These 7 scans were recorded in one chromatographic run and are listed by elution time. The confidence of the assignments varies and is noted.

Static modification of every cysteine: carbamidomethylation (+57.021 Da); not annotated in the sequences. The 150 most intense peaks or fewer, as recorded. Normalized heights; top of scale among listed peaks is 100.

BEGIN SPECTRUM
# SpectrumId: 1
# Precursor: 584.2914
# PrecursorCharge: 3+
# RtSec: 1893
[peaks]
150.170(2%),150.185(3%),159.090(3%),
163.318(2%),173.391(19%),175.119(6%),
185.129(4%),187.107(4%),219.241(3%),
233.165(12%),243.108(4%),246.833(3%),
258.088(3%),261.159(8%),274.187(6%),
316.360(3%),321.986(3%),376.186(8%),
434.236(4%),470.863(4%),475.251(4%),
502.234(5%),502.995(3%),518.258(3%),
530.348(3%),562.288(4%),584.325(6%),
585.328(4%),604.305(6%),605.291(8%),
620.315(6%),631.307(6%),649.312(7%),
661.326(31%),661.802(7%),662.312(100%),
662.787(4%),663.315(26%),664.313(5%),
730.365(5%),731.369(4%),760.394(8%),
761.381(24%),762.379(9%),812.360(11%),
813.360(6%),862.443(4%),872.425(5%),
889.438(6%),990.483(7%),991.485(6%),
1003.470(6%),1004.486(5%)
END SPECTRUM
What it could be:
1. IFDVSSVNQVGSDQ[Deamidated]VR [0.95]
Modified residues: deamidation on Q14 | Precursor mass error: -0.6 ppm | Bond coverage: 13 of 15 | Taxon: Ferrimicrobium acidiphilum
Matched peaks: 175.119 is y(1); 187.107 is int. VS; 233.165 is a(2); 243.108 is int. NQ; 261.159 is b(2); 274.187 is y(2); 376.186 is b(3); 475.251 is b(4); 502.234 is y(9)(2+); 518.258 is y(4); 562.288 is b(5); 605.291 is y(5); 631.307 is b(6)-18; 649.312 is b(6); 662.312 is y(6); 663.315 is y(6)+i; 664.313 is y(6)+2i; 730.365 is b(7)-18; 731.369 is b(7)-18+i; 761.381 is y(7); 762.379 is y(7)+i; 862.443 is b(8); 872.425 is y(8)-17; 889.438 is y(8); 990.483 is b(9); 991.485 is b(9)+i; 1003.470 is y(9)

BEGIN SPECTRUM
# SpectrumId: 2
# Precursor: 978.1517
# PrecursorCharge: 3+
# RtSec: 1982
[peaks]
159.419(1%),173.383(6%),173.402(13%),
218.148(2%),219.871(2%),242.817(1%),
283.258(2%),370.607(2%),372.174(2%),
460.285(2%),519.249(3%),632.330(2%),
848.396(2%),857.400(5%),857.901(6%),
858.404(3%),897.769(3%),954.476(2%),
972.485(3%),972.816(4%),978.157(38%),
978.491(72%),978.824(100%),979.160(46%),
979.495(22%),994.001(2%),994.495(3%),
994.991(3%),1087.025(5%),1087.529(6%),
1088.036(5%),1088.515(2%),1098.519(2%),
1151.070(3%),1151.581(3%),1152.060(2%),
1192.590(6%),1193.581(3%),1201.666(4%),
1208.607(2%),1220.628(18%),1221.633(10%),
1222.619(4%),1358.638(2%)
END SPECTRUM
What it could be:
1. IEEFLKGEGFTVESTGDADKGYVLQ[Deamidated]AK [0.85]
Modified residues: deamidation on Q25 | Precursor mass error: -1.9 ppm | Bond coverage: 8 of 26 | Taxon: Ferrimicrobium acidiphilum
Matched peaks: 218.148 is y(2); 372.174 is b(3); 460.285 is y(4); 519.249 is b(4); 632.330 is b(5); 972.485 is precursor-17(3+); 972.816 is precursor-17(3+)+i; 978.157 is precursor(3+); 978.491 is precursor(3+)+i; 978.824 is precursor(3+)+2i; 979.160 is precursor(3+)+3i; 994.001 is y(19)(2+); 994.495 is y(19)(2+)+i; 994.991 is y(19)(2+)+2i; 1087.025 is y(21)(2+); 1087.529 is y(21)(2+)+i; 1088.036 is y(21)(2+)+2i; 1151.070 is y(22)(2+); 1151.581 is y(22)(2+)+i; 1208.607 is y(11)

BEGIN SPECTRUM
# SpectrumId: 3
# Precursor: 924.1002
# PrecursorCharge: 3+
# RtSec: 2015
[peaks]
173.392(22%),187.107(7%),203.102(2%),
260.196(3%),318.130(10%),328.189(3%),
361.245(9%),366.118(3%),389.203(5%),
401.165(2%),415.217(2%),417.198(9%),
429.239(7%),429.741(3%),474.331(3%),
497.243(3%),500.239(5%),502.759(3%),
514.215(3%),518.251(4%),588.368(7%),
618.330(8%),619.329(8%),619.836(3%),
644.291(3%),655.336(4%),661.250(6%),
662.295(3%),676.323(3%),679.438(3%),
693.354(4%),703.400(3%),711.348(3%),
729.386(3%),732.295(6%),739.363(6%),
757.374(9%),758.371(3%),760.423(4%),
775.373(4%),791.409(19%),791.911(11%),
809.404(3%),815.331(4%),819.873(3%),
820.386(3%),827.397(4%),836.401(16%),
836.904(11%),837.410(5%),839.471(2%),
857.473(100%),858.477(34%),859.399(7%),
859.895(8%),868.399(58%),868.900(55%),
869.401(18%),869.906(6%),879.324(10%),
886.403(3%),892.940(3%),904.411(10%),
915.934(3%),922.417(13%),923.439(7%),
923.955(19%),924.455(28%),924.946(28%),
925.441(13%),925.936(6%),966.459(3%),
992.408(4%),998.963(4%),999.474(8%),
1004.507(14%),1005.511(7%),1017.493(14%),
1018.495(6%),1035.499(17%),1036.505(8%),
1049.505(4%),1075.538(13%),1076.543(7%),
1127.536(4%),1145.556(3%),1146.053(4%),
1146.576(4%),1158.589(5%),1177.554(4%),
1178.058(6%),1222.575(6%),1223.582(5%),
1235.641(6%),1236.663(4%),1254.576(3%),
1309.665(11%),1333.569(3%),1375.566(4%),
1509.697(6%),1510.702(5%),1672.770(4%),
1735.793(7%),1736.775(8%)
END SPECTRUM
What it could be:
1. TTDVTGSIM[Oxidation]LPEGTEM[Dioxidation]AMPGDNITIK [0.50]
2. TTDVTGSIM[Oxidation]LPEGTEMAM[Dioxidation]PGDNITIK [0.40]
Taxon: Ferrimicrobium acidiphilum
Matched peaks, taking the likeliest candidate: 203.102 is b(2); 260.196 is y(2); 318.130 is b(3); 361.245 is y(3); 366.118 is int. M[Dioxidation]AM; 389.203 is a(4); 417.198 is b(4); 429.239 is y(8)(2+); 429.741 is y(8)(2+)+i; 474.331 is y(4); 500.239 is b(5)-18; 514.215 is int. PEGTE; 518.251 is b(5); 588.368 is y(5); 644.291 is b(7)-18; 662.295 is b(7); 676.323 is y(12)(2+); 703.400 is y(6); 757.374 is b(8)-18; 758.371 is b(8)-18+i; 760.423 is y(7); 775.373 is b(8); 819.873 is y(15)(2+); 839.471 is y(8)-18; 857.473 is y(8); 858.477 is y(8)+i; 859.399 is y(16)-18(2+); 859.895 is y(16)-17(2+); 868.399 is y(16)(2+); 868.900 is y(16)(2+)+i; 869.401 is y(16)(2+)+2i; 869.906 is y(16)(2+)+3i; 904.411 is b(9)-18; 915.934 is y(17)-18(2+); 922.417 is b(9); 1017.493 is b(10)-18; 1018.495 is b(10)-18+i; 1035.499 is b(10); 1036.505 is b(10)+i; 1145.556 is y(22)-64(2+); 1146.053 is y(22)-64(2+)+i; 1177.554 is y(22)(2+); 1178.058 is y(22)(2+)+i; 1222.575 is y(11); 1223.582 is y(11)+i; 1509.697 is y(14); 1510.702 is y(14)+i; 1735.793 is y(16)

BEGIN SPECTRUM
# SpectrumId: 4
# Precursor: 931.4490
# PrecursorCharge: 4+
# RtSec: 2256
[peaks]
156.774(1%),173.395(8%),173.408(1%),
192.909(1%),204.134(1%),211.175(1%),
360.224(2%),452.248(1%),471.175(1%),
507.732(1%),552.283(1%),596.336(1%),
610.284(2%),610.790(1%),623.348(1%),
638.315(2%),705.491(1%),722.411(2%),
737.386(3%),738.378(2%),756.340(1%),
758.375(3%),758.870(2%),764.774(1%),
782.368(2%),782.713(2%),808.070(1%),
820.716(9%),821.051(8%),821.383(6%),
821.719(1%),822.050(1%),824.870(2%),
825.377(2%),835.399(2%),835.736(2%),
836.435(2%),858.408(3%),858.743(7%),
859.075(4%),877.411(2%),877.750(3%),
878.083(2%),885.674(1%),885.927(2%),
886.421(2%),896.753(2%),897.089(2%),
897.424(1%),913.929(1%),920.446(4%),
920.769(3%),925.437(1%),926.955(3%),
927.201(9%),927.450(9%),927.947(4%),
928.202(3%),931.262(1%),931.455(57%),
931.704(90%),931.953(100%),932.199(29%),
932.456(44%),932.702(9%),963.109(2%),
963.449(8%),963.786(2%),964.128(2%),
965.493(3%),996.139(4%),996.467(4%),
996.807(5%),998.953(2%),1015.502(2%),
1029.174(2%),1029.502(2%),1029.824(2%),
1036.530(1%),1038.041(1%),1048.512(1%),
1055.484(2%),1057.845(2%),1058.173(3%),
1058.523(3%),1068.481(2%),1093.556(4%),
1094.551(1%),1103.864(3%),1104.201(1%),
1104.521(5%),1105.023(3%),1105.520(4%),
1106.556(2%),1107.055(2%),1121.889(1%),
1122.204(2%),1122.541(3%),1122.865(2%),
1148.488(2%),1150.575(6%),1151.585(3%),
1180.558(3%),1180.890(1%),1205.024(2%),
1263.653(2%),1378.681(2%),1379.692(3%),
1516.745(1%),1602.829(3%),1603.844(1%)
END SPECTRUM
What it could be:
1. LATEHGATHSVDYEHFAELVHDLGGAEVVYDGVGK [0.90]
Modified residues: none | Precursor mass error: +0.5 ppm | Bond coverage: 16 of 34 | Taxon: Ferrimicrobium acidiphilum
Matched peaks: 204.134 is y(2); 360.224 is y(4); 552.283 is b(5); 610.284 is b(12)(2+); 610.790 is b(12)(2+)+i; 638.315 is y(6); 737.386 is y(7); 756.340 is b(14)(2+); 758.375 is y(15)(2+); 758.870 is y(15)(2+)+i; 782.368 is b(21)(3+); 820.716 is b(22)(3+); 821.051 is b(22)(3+)+i; 821.383 is b(22)(3+)+2i; 821.719 is b(22)(3+)+3i; 824.870 is b(15)(2+); 825.377 is b(15)(2+)+i; 835.399 is y(23)(3+); 835.736 is y(23)(3+)+i; 858.408 is b(23)(3+); 858.743 is b(23)(3+)+i; 859.075 is b(23)(3+)+2i; 877.411 is b(24)(3+); 877.750 is b(24)(3+)+i; 878.083 is b(24)(3+)+2i; 920.446 is y(18)-17(2+); 926.955 is precursor-18(4+); 927.201 is precursor-17(4+); 927.450 is precursor-17(4+)+i; 963.109 is b(27)(3+); 965.493 is y(9); 996.139 is b(28)(3+); 996.467 is b(28)(3+)+i; 996.807 is b(28)(3+)+2i; 1029.174 is b(29)(3+); 1029.502 is b(29)(3+)+i; 1036.530 is y(10); 1057.845 is y(30)(3+); 1058.173 is y(30)(3+)+i; 1093.556 is y(11); 1094.551 is y(11)+i; 1104.521 is b(20)(2+); 1105.023 is b(20)(2+)+i; 1105.520 is b(20)(2+)+2i; 1106.556 is y(21)(2+); 1107.055 is y(21)(2+)+i; 1150.575 is y(12); 1151.585 is y(12)+i; 1263.653 is y(13); 1378.681 is y(14); 1379.692 is y(14)+i

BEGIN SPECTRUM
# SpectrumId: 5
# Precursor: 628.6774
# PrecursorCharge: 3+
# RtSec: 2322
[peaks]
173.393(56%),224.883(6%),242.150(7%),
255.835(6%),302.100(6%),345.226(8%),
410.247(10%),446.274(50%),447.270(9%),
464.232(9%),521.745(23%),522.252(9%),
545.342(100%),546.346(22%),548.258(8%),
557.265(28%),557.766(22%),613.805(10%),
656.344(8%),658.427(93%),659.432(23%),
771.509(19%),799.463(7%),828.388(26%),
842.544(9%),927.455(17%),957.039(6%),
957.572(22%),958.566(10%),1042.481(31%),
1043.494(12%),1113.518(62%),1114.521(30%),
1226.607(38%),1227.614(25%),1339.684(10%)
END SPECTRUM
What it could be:
1. Q[Deamidated]RLQEDGVDALLVTLGR [0.75]
2. QRLQ[Deamidated]EDGVDALLVTLGR [0.20]
Taxon: Ferrimicrobium acidiphilum
Matched peaks, taking the likeliest candidate: 242.150 is int. LQ; 302.100 is int. EDG; 345.226 is y(3); 446.274 is y(4); 464.232 is b(8)(2+); 521.745 is b(9)(2+); 522.252 is b(9)(2+)+i; 545.342 is y(5); 546.346 is y(5)+i; 548.258 is b(10)-18(2+); 557.265 is b(10)(2+); 557.766 is b(10)(2+)+i; 613.805 is b(11)(2+); 656.344 is b(5); 658.427 is y(6); 659.432 is y(6)+i; 771.509 is y(7); 828.388 is b(7); 842.544 is y(8); 927.455 is b(8); 957.572 is y(9); 1042.481 is b(9); 1043.494 is b(9)+i; 1113.518 is b(10); 1114.521 is b(10)+i; 1226.607 is b(11); 1227.614 is b(11)+i; 1339.684 is b(12)

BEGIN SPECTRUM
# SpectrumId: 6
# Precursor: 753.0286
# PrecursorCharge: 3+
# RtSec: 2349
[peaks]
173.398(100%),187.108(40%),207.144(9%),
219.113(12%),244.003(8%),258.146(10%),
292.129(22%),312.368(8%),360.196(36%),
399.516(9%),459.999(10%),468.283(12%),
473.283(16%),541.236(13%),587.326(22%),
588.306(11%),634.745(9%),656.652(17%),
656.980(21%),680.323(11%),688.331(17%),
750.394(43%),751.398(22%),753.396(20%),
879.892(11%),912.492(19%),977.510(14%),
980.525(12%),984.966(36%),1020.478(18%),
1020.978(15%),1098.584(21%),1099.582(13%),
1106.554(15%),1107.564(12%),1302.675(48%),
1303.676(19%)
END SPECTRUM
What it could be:
1. EAQSYASIDSVQ[Deamidated]NLYNLANR [0.80]
Matched peaks: 360.196 is y(3); 473.283 is y(4); 587.326 is y(5); 750.394 is y(6); 751.398 is y(6)+i; 977.510 is y(8); 1020.478 is y(18)-17(2+); 1020.978 is y(18)-17(2+)+i; 1106.554 is y(9); 1107.564 is y(9)+i

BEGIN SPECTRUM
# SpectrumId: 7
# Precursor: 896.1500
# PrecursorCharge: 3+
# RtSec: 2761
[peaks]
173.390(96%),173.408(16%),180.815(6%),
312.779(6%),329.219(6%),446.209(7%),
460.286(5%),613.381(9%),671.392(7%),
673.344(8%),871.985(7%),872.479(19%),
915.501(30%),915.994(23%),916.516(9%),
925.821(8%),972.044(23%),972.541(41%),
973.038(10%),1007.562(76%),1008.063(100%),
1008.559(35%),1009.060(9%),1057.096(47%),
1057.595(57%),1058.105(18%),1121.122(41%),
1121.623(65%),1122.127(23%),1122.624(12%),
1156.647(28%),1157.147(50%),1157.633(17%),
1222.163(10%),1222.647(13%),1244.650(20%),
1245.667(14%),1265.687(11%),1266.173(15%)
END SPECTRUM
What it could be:
1. GVSMAQVALSW[Dioxidation]LADRPAVSSVILGAR [0.35]
Matched peaks: 446.209 is b(5); 613.381 is y(12)(2+); 871.985 is y(16)(2+); 915.501 is y(17)(2+); 972.044 is y(18)(2+); 972.541 is y(18)(2+)+i; 973.038 is y(18)(2+)+2i; 1007.562 is y(19)(2+); 1008.063 is y(19)(2+)+i; 1008.559 is y(19)(2+)+2i; 1009.060 is y(19)(2+)+3i; 1057.096 is y(20)(2+); 1057.595 is y(20)(2+)+i; 1058.105 is y(20)(2+)+2i; 1121.122 is y(21)(2+); 1121.623 is y(21)(2+)+i; 1122.127 is y(21)(2+)+2i; 1122.624 is y(21)(2+)+3i; 1156.647 is y(22)(2+); 1157.147 is y(22)(2+)+i; 1222.163 is y(23)(2+); 1265.687 is y(24)(2+)

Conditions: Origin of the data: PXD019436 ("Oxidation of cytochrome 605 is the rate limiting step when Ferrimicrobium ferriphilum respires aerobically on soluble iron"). Sample origin: Ferrimicrobium acidiphilum DSM 19497. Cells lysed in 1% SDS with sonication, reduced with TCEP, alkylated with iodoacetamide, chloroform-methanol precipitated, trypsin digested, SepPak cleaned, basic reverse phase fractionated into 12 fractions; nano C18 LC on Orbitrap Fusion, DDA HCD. Sample conditions: run type: fraction series; strain: DSM 19497; material: cells; fraction: basic reverse phase fraction 10. Peptides were generated by digestion with trypsin. Instrument: Orbitrap Fusion; fragmentation: HCD.